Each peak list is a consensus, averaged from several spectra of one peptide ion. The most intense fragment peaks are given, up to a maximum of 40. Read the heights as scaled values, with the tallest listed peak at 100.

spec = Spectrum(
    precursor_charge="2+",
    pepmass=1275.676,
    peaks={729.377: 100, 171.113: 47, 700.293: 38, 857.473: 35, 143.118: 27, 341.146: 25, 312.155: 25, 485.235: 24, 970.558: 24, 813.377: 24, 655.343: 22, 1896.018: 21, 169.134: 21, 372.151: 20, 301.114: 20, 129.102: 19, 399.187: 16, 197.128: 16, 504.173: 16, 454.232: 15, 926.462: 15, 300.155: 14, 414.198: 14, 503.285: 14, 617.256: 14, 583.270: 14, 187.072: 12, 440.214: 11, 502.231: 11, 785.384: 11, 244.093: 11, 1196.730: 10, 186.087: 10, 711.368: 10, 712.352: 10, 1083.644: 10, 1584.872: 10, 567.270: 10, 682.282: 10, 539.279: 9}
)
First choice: AVLGENAPVDSWDLILKPENLEK
Confidence: probable, 90%
PTMs: none
Explained intensity: 84%
Bond coverage: 9 of 22
From protein: Putrescine-binding periplasmic protein PotF (potF, P31133)
Location: 149-171
Residues the ladder does not order: A1-V2, L3-A7, P8-D10, S11-D13, P18-E19, N20-K23
Fragment annotation:
- y1-H2O, 129.102
- a2, 143.118
- internal PV-CO, 169.134
- b2, 171.113
- internal NA, 186.087
- internal GE, 187.072
- internal PV, 197.128
- internal EN, 244.093
- internal LGE, 300.155
- internal GEN, 301.114
- internal PVD, 312.155
- internal PEN, 341.146
- internal GENA, 372.151
- internal PVDS, 399.187
- internal LGEN, 414.198
- internal PENL, 454.232
- internal SWDL, 502.231
- y4, 503.285
- internal DSWD, 504.173
- internal PENLE, 583.270
- b7, 655.343
- internal PVDSWD, 700.293
- y6-H2O, 711.368
- y6-NH3, 712.352
- y6, 729.377
- y7, 857.473
- y8, 970.558
- y9, 1083.644
- y10, 1196.730
- y13, 1584.872
- y16, 1896.018

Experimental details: The analysed material came from Escherichia coli. Note that fragmentation was by HCD.